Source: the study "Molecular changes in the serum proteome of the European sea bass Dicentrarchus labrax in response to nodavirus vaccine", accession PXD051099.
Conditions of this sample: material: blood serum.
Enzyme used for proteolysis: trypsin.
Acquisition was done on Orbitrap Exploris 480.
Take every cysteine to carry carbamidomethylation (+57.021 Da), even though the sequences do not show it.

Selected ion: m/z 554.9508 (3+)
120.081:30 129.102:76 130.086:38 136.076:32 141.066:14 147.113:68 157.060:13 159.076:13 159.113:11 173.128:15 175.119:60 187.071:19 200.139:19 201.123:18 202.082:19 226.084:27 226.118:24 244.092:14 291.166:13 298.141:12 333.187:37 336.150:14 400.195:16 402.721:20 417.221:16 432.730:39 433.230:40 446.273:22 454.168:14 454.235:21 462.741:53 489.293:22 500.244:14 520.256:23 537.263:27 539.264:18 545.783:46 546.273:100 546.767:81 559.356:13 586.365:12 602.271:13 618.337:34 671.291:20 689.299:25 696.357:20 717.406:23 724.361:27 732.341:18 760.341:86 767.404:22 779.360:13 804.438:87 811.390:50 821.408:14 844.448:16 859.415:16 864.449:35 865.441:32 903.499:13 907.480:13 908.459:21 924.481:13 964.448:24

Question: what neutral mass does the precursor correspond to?
It comes to 1661.831 Da, via (m/z − 1.00728) × 3.

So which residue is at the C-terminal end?
Lysine, written K.

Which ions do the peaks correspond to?
129.102 is y1-H2O; 130.086 is y1-NH3; 147.113 is y1; 336.150 is b6-H2O++; 402.721 is y6++; 489.293 is y3; 602.271 is b5; 618.337 is y4; 671.291 is b6-H2O; 689.299 is b6; 717.406 is y5; 732.341 is a7; 760.341 is b7; 804.438 is y6; 859.415 is b8; 903.499 is y7

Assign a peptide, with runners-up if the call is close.
  RLDCGSAVSVEWRK: 99%

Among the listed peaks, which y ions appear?
y1, y3, y4, y5, y6 and y7.

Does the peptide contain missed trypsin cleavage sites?
Yes, 2; the enzyme did not cut after R1 and R13.